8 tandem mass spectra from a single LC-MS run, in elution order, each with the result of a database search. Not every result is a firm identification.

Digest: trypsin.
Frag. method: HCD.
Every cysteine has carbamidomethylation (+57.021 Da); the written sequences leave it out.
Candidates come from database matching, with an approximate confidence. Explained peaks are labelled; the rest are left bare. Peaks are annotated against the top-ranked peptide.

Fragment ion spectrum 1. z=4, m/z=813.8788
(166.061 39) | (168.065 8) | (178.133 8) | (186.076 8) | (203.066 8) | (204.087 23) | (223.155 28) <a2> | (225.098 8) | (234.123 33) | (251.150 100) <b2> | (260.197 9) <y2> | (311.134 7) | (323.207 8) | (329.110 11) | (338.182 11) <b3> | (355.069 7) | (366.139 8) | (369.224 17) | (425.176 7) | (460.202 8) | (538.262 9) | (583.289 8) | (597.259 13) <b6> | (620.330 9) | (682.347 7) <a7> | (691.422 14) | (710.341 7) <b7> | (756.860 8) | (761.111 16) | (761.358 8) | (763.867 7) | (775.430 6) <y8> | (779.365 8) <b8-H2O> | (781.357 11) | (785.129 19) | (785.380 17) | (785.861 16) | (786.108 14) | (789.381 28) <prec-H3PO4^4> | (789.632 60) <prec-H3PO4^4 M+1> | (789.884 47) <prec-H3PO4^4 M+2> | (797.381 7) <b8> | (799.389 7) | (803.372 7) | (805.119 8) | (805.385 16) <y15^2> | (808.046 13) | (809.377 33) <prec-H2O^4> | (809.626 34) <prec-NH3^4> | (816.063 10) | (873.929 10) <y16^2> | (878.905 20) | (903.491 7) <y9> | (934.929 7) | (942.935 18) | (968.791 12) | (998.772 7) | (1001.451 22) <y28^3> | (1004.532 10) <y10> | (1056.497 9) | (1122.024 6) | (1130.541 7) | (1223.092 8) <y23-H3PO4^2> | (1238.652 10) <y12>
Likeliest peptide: LHSDSGISVDS(ph)QSLHDQQPHTQTASGQALK (prob. 50%) or LHSDSGISVDSQS(ph)LHDQQPHTQTASGQALK (prob. 30%) or LHSDSGIS(ph)VDSQSLHDQQPHTQTASGQALK (prob. 5%)

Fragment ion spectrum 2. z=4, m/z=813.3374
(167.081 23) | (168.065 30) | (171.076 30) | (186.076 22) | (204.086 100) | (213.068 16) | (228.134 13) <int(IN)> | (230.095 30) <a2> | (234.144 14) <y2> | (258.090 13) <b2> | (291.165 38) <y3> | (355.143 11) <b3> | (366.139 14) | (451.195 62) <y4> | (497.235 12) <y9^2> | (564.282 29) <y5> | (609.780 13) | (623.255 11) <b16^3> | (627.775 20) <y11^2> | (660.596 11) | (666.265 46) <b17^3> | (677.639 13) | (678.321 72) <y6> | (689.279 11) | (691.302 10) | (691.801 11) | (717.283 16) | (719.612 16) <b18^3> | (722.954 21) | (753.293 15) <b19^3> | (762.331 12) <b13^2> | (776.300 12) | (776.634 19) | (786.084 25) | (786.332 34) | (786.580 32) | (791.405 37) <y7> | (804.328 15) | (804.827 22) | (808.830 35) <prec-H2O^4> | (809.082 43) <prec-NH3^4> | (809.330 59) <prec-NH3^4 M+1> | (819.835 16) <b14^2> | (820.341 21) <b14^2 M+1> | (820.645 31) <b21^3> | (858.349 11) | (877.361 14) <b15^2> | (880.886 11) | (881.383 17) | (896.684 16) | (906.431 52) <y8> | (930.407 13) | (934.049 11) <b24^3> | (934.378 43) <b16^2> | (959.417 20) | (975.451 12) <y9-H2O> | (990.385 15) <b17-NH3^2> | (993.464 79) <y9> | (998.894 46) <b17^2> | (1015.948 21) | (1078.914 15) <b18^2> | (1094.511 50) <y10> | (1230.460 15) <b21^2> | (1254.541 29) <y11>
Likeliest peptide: CPPGFTQHHTSCIDN(deam)NECTSDINLCGSK (prob. 70%) or CPPGFTQHHTSCIDNN(deam)ECTSDINLCGSK (prob. 20%)

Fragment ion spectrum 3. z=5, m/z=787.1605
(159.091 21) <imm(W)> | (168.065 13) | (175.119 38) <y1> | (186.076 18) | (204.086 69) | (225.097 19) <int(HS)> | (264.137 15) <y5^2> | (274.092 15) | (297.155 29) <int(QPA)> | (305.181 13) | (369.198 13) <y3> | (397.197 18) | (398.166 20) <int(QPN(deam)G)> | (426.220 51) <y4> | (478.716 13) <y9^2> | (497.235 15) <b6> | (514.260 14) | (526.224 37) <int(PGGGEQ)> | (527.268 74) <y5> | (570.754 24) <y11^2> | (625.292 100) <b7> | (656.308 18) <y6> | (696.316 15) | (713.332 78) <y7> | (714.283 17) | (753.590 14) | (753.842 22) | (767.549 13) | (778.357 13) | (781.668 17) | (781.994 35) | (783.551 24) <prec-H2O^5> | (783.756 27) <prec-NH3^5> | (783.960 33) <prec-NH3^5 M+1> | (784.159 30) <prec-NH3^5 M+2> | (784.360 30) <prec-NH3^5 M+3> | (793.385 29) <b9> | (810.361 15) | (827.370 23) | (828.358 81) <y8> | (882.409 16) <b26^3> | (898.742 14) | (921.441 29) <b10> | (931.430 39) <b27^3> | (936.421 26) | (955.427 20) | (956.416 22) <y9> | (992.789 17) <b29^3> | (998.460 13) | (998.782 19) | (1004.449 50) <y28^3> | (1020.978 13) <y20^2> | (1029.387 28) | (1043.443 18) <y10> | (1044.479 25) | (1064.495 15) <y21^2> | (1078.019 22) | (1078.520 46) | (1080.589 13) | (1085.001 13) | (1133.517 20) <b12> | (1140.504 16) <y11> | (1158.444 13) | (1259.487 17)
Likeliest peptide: VPGGGEQPAQPN(deam)GWQYHSPSRPGSTAFPSQDGETGGHR (prob. 75%)

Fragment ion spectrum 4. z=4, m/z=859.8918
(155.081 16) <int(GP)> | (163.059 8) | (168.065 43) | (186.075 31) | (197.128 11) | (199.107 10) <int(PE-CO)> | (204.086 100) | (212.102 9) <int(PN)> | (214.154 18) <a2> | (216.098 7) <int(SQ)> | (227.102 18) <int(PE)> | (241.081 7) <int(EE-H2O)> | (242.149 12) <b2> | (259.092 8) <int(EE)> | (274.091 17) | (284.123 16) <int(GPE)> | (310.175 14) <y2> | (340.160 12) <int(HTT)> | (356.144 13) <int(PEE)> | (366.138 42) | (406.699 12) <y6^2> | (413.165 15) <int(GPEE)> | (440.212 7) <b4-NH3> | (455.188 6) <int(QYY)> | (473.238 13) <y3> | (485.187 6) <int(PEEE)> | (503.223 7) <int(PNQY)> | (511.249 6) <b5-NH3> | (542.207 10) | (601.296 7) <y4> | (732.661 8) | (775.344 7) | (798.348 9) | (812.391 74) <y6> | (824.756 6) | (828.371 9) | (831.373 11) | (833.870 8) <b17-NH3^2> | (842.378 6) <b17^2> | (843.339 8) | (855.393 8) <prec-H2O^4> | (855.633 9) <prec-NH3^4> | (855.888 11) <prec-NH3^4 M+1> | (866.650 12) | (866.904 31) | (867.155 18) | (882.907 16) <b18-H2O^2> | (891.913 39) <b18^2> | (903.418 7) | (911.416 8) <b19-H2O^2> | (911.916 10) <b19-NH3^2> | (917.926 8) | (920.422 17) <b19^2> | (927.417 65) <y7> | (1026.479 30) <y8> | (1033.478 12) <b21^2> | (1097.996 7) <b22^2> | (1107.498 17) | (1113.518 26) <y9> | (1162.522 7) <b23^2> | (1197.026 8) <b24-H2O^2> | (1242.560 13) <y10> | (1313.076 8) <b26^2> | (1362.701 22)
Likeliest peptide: QLSQATAAATNHTTDN(deam)GVGPEEESVDPNQYYK (prob. 65%) or QLSQATAAATN(deam)HTTDNGVGPEEESVDPNQYYK (prob. 15%)

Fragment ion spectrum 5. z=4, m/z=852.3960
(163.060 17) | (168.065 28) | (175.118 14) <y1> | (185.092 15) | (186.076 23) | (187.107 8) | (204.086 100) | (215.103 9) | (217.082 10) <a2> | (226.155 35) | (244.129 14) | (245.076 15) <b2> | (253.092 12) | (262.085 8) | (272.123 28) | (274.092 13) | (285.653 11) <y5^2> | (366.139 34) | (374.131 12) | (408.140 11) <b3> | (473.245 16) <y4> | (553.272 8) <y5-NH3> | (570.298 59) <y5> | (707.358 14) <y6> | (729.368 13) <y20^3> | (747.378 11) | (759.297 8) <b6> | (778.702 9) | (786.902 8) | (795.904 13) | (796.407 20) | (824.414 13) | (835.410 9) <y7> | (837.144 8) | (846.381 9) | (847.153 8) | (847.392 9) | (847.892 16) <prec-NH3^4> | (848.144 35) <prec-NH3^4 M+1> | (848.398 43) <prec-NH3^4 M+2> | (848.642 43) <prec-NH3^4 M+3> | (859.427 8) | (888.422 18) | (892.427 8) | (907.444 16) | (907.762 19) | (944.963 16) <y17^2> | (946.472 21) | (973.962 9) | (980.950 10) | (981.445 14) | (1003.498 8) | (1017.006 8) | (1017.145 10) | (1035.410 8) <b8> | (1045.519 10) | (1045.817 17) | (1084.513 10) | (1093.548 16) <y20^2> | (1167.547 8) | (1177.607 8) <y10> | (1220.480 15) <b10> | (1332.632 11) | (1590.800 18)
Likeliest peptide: DEYVHDFEGQPSLSTEGHSIQTIQHPPSNR at M+1 (prob. 75%) or DEYVHDFEGQ(deam)PSLSTEGHSIQTIQHPPSNR (prob. 10%)

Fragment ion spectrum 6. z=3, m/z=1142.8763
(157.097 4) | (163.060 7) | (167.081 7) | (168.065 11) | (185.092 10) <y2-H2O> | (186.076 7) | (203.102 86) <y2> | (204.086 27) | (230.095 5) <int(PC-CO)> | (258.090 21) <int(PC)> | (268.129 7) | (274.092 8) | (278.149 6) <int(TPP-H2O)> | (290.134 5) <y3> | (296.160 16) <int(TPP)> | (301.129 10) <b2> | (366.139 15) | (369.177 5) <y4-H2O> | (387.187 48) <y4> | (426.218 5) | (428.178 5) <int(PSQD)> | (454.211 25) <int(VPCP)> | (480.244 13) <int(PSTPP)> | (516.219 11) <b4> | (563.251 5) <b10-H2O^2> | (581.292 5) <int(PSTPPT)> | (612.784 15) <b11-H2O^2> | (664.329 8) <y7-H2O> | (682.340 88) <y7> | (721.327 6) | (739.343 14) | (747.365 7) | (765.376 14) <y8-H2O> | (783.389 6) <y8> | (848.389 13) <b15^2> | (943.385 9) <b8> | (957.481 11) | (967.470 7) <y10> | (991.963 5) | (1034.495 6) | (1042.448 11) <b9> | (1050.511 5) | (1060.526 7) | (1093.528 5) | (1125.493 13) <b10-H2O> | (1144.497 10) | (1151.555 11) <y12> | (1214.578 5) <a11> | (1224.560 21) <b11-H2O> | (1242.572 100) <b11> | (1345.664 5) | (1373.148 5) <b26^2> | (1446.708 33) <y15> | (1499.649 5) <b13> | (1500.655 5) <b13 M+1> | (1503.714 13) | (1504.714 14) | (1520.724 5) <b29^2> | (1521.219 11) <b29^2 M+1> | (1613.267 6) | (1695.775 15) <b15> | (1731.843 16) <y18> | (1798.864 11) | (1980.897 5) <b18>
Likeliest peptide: HYTNPSQDVTVPCPVPSTPPTPSPSTPPTPSPS (prob. 90%)
Modifications: only the fixed ones
Bonds covered: 15 of 32
Specificity: one end was not made by the enzyme

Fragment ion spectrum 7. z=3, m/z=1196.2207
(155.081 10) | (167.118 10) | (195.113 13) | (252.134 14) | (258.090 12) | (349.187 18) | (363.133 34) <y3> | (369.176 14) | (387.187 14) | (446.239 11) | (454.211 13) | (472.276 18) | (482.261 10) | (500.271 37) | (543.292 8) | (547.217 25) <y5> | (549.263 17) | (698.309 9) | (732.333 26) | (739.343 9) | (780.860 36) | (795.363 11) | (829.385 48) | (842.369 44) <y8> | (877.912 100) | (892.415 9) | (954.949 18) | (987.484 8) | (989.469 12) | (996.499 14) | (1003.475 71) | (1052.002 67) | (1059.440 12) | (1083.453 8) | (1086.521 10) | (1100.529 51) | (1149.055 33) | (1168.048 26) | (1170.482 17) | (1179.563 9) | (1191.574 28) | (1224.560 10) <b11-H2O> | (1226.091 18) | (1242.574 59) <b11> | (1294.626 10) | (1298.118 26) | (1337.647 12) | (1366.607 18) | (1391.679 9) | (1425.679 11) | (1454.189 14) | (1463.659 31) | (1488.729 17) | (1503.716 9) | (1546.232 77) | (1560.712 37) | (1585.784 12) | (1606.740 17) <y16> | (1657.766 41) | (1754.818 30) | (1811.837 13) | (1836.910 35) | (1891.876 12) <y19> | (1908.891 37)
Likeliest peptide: HYTNPSQDVTVPCPVPSTPPTPSPSTPPTPSPSC (prob. 60%)

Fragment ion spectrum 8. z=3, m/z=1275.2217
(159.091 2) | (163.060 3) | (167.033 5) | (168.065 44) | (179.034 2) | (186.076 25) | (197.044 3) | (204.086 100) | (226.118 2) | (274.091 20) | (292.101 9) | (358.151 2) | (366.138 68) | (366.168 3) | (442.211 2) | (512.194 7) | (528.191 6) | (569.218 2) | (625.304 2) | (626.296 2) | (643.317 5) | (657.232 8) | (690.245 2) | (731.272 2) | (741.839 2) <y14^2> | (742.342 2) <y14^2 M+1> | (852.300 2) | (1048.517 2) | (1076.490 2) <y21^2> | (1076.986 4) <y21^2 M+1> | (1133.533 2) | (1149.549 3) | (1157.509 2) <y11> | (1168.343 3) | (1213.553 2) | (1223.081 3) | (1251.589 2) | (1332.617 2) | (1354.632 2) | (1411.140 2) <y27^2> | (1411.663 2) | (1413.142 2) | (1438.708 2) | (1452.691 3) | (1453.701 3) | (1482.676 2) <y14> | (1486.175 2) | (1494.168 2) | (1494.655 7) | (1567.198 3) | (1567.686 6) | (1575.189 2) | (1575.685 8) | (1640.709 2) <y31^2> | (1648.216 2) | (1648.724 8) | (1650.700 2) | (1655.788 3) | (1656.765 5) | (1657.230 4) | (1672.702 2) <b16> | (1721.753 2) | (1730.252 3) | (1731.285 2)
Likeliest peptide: GDQDAGACEVN(deam)PLACLPQAAACAPDLPAFSHGGFSHN (prob. 50%) or GDQDAGACEVNPLACLPQ(deam)AAACAPDLPAFSHGGFSHN (prob. 5%)